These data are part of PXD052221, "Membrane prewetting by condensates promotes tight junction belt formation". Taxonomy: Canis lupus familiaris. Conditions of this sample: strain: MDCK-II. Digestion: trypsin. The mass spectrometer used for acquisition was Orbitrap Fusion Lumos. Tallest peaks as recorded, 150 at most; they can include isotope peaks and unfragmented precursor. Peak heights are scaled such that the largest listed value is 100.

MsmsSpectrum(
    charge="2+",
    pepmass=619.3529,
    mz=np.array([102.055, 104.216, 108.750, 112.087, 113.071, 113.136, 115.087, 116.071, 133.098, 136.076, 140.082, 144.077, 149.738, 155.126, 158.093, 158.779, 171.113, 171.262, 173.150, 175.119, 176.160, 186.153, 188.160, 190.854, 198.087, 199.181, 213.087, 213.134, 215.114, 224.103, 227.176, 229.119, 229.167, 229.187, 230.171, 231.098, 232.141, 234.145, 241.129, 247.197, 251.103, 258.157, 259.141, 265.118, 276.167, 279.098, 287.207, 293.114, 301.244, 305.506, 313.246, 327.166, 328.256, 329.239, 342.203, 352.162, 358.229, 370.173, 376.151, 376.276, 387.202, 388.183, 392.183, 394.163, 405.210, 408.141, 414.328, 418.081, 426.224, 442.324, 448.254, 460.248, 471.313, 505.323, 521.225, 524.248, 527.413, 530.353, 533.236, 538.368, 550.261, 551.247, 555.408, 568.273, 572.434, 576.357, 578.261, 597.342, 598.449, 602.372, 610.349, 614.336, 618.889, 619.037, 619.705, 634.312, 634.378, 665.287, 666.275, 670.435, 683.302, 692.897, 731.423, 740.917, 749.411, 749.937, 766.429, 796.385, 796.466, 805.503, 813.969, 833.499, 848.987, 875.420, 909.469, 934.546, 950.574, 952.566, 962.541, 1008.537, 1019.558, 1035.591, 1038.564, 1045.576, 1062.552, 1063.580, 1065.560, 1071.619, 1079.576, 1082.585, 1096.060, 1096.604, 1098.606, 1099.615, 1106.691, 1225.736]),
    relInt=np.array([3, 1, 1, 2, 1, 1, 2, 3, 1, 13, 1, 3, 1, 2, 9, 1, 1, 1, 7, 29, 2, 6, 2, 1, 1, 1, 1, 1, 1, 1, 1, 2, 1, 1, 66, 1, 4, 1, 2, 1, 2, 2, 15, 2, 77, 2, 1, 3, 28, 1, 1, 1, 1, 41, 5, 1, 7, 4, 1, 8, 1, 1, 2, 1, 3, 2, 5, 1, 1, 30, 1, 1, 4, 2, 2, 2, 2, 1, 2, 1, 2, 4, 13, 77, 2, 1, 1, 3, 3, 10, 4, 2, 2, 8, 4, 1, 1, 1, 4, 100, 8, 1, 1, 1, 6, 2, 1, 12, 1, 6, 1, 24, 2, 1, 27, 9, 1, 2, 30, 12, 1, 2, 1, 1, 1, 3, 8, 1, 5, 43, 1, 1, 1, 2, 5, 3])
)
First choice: (tmt)-VILDYETR (99%)
Formula: C53[13C]4H93N12[15N]O17
Calculated monoisotopic mass: 1236.6917 Da
Precursor error: -0.4 ppm
Bonds covered: 7 of 7
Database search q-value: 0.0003
Species: Canis lupus
Order not fixed by the main ion series: none
Labelled peaks:
102.055 imm. E
112.087 imm. R-NH3
136.076 imm. Y
158.093 y1-NH3
175.119 y1
199.181 IL-CO internal
213.087 ET-H2O internal
227.176 IL internal
229.119 LD internal
230.171 intact tag
231.098 ET internal
251.103 DY-CO internal
258.157 y2-H2O
259.141 y2-NH3
265.118 YE-CO internal
276.167 y2
279.098 DY internal
293.114 YE internal
301.244 a1
329.239 b1
342.203 ILD internal
376.151 YET-H2O internal
387.202 y3-H2O
388.183 y3-NH3
392.183 LDY internal
394.163 YET internal
405.210 y3
408.141 DYE internal
414.328 a2
442.324 b2
521.225 LDYE internal
527.413 a3
550.261 y4-H2O
551.247 y4-NH3
555.408 b3
568.273 y4
610.349 precursor-H2O^2
665.287 y5-H2O
666.275 y5-NH3
670.435 b4
683.302 y5
796.385 y6
805.503 a5
833.499 b5
909.469 y7
934.546 a6
962.541 b6
1035.591 a7
1045.576 b7-H2O
1063.580 b7